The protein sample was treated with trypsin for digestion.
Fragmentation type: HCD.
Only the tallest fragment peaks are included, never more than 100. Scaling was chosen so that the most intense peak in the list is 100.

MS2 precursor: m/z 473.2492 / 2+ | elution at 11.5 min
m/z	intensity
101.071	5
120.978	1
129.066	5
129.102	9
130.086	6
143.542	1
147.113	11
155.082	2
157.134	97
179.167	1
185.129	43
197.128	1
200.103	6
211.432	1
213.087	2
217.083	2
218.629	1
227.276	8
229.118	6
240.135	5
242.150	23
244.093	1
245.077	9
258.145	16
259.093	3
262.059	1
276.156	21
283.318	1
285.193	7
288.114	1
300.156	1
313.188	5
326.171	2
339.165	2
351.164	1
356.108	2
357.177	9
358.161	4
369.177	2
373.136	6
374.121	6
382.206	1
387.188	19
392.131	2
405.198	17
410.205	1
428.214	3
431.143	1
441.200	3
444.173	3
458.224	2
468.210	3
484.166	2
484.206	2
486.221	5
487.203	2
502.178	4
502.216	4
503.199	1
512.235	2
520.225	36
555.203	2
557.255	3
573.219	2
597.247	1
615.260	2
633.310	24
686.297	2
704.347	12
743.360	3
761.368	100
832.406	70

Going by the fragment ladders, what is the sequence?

For the precursor at m/z 473.2492 in charge state 2+, the neutral mass is 944.484 Da.

y ions, from the C-terminus, starting at water plus a proton (19.018):
y1 147.113: +128.095 = K
y2 276.156: +129.043 = E
y3 405.198: +129.042 = E
y4 520.225: +115.027 = D
y5 633.310: +113.085 = L/I
y6 704.347: +71.037 = A
y7 761.368: +57.021 = G
y8 832.406: +71.038 = A
Subtract the last y ion from the whole peptide (MH+): 113.09 = L/I

b series, read from the N-terminus, starting from a proton (1.007):
b2 185.129: +184.122 = a gap, perhaps A + L/I
b3 242.150: +57.021 = G
b4 313.188: +71.038 = A

The matched peptide reads LAGAIDEEK and has a calculated mass of 944.481 Da. Telling L from I takes more than these masses.

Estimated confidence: 99%
Fragment ions: 101.07 internal AG-CO, 129.07 internal AG, 129.10 y1-H2O, 130.09 y1-NH3, 147.11 y1, 157.13 a2, 185.13 b2, 200.10 internal AGA, 217.08 internal DE-CO, 229.12 internal ID, 242.15 b3, 245.08 internal DE, 258.15 y2-H2O, 259.09 internal EE, 276.16 y2, 285.19 a4, 300.16 internal AID, 313.19 b4, 356.11 internal DEE-H2O, 357.18 internal GAID, 358.16 internal IDE, 374.12 internal DEE, 387.19 y3-H2O, 405.20 y3, 487.20 internal IDEE, 502.22 y4-H2O, 503.20 y4-NH3, 520.23 y4, 633.31 y5, 704.35 y6, 743.36 y7-H2O, 761.37 y7, 832.41 y8